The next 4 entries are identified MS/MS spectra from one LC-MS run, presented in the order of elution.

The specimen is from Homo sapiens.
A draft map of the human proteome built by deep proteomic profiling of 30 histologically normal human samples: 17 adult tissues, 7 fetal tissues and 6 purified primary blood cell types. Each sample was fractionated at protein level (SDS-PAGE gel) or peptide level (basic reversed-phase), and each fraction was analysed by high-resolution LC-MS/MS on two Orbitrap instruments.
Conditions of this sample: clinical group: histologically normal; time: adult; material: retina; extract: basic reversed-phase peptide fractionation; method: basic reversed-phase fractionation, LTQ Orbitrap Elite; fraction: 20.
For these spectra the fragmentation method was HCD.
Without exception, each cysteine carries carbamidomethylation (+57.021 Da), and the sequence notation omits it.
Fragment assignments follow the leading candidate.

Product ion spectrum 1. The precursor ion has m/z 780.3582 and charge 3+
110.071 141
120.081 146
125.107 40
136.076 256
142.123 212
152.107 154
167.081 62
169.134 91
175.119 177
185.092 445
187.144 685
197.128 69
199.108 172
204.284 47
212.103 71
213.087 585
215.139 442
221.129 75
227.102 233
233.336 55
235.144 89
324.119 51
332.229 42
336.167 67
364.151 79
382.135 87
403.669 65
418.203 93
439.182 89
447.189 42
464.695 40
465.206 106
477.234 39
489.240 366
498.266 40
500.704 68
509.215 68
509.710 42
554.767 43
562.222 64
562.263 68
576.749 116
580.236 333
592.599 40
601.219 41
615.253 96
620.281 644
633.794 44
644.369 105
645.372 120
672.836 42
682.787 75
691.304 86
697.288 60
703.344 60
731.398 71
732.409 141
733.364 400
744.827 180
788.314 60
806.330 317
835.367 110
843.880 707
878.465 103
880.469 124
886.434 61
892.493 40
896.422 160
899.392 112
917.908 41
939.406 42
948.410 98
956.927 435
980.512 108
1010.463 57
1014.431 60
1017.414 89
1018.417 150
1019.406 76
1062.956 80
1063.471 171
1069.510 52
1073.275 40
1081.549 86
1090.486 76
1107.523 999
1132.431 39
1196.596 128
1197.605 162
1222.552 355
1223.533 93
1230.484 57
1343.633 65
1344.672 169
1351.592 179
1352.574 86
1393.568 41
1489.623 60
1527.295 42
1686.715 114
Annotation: 1107.52 y9, 843.88 y14^2, 187.14 a2, 620.28 y5, 213.09 int. PD, 185.09 int. PD-CO, 215.14 b2, 956.93 y16^2, 733.36 y6, 489.24 y4, 1222.55 y10, 580.24 int. PTHED, 136.08 imm(Y), 227.10 int. PE, 744.83 y12^2, 1351.59 y11, 175.12 y1, 199.11 int. TP, 896.42 y7, 110.07 imm(H), 899.39 y15-H2O^2, 835.37 y14-NH3^2, 465.21 int. EPTH, 948.41 y16-NH3^2, 418.20 y3, 439.18 int. PDPE, 382.14 int. HED, 691.30 int. PEPTHE, 1062.96 y18^2, 212.10 int. PN, 197.13 b2-H2O, 562.26 int. PEPTH, 336.17 int. PTH, 1014.43 y17^2, 1010.46 y8
Candidates, best first:
1. LTPDPEPTHEDPNYLMANER - near certain, 99%
Modifications: none; Chemical formula: C100H151N27O36S

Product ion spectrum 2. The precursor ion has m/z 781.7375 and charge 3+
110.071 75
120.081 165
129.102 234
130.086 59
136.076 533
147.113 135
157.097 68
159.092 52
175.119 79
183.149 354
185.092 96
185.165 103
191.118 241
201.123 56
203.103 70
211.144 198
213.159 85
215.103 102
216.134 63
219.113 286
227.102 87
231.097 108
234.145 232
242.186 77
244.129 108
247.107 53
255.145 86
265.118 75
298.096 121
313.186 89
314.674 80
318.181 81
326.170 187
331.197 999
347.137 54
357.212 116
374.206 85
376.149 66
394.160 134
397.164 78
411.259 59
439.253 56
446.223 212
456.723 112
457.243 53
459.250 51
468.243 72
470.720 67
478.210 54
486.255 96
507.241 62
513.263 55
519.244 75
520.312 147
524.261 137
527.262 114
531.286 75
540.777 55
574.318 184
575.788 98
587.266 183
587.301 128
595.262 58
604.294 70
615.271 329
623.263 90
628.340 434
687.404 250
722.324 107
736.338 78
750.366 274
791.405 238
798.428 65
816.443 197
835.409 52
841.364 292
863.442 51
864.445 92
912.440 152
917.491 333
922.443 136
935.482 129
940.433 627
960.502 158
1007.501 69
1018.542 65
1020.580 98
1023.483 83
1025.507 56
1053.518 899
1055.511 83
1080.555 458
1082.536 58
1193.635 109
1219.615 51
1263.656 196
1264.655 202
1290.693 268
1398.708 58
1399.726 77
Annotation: 331.20 y3, 1053.52 b9, 940.43 b8, 136.08 imm(Y), 1080.56 y9, 183.15 int. LP-CO, 917.49 y8, 615.27 b5, 841.36 b7, 219.11 b2, 1290.69 y11, 687.40 y6, 191.12 a2, 129.10 y1-H2O, 234.15 y2, 446.22 y4, 1264.66 b11 isotope, 211.14 int. LP, 816.44 y7, 1263.66 b11, 326.17 int. PEV, 574.32 y5, 120.08 imm(F), 912.44 a8, 147.11 y1, 394.16 int. YTE, 298.10 int. CH, 357.21 int. LKD, 527.26 b9^2, 1193.64 y10, 244.13 int. KD, 231.10 int. TE, 185.17 int. VL-CO, 215.10 y4-NH3^2, 575.79 b10^2, 185.09 int. PS, 486.26 int. ELKD, 313.19 y3-H2O, 227.10 int. PE, 213.16 int. VL, 374.21 int. PIY, 318.18 b3, 397.16 int. VCH, 242.19 int. LK, 265.12 int. YT, 110.07 imm(H), 604.29 int. PIYTE, 203.10 int. TE-CO, 157.10 y3-H2O^2, 470.72 b8^2, 376.15 int. YTE-H2O, 798.43 y7-H2O, 216.13 y2-H2O, 507.24 int. IYTE, 130.09 y1-NH3, 439.25 int. PEVL, 540.78 y9^2, 478.21 b4, 247.11 int. YT-H2O, 459.25 y8^2
Candidates, best first:
1. AFVCHPEVLPIYTELKDPSK - near certain, 99%
Modifications: only the fixed ones; Chemical formula: C108H167N25O31S

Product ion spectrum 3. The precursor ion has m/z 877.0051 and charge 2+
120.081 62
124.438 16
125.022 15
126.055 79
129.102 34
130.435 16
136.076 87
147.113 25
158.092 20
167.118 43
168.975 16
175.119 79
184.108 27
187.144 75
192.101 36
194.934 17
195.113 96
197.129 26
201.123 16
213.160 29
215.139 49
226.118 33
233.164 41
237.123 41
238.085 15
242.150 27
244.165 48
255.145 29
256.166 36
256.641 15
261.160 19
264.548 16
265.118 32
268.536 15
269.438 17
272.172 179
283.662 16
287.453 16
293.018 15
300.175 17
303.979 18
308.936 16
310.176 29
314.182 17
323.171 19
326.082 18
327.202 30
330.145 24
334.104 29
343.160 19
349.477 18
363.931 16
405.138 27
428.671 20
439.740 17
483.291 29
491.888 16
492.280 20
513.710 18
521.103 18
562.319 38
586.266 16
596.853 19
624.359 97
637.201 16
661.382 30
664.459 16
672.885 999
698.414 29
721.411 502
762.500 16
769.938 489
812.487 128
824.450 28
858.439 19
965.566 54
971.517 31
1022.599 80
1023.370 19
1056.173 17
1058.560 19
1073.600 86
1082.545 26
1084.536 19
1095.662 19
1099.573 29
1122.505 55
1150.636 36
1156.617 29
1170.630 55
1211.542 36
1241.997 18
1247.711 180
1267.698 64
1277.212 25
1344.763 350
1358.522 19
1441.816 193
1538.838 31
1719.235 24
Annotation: 672.89 y13^2, 721.41 y14^2, 769.94 y15^2, 1344.76 y13, 1441.82 y14, 1247.71 y12, 272.17 y2, 624.36 y12^2, 195.11 int. PP, 1022.60 y10, 175.12 y1, 187.14 a2, 215.14 b2, 167.12 int. PP-CO, 226.12 int. PQ, 483.29 y9^2, 698.41 y6, 255.15 y2-NH3, 242.15 int. GLA, 197.13 b2-H2O, 158.09 y1-NH3, 323.17 int. PPQ
Candidates, best first:
1. TLPPPPQGPGLALLEPR - near certain, 99%
Modifications: none; Chemical formula: C81H133N21O22

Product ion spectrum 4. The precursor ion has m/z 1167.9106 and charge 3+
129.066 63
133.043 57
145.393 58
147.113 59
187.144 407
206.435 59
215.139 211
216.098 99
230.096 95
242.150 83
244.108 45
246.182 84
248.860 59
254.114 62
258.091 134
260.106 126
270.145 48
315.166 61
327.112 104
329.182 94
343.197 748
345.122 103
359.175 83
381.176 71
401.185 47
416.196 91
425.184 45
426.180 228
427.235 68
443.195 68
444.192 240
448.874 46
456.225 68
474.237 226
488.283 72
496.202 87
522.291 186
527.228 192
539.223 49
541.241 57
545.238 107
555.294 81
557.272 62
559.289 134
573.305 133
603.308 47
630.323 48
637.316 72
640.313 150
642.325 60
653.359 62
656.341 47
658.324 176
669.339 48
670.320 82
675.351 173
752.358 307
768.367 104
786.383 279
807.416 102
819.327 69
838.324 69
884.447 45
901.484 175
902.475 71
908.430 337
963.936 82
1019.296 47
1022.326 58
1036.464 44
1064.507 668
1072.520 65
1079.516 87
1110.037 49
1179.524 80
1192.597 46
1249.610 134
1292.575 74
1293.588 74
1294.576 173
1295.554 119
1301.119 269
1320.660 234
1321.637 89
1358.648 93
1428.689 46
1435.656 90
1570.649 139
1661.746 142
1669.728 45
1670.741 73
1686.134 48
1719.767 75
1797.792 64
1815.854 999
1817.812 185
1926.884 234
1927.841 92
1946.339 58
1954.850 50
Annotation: 1815.85 y17, 343.20 b3, 1064.51 y9, 187.14 a2, 908.43 y17^2, 1301.12 y24^2, 444.19 int. PCSV, 1926.88 y18-NH3, 1320.66 y12, 474.24 b4, 215.14 b2, 522.29 y4, 658.32 int. PCSVTL, 901.48 b8, 258.09 int. PC, 573.31 b5, 260.11 int. QM, 545.24 int. PCSVT, 327.11 int. PCS-H2O, 345.12 int. PCS, 807.42 y7, 216.10 int. TN, 230.10 int. PC-CO, 329.18 int. TNL, 496.20 int. PGPED, 1079.52 y20^2, 246.18 y2, 242.15 int. LQ, 359.18 int. QMV, 555.29 b5-H2O, 637.32 y5, 381.18 int. PGPE, 456.23 b4-H2O, 129.07 int. AG, 315.17 int. VTN, 147.11 y1, 133.04 imm(C(cam)), 656.34 b6-H2O, 1192.60 y10, 1428.69 b13-NH3, 884.45 b8-NH3
Candidates, best first:
1. TLQMVTNLPCSVTLQPGPEDAGKPCGIDFEVK - near certain, 99%
Modifications: only the fixed ones; Chemical formula: C151H245N39O50S3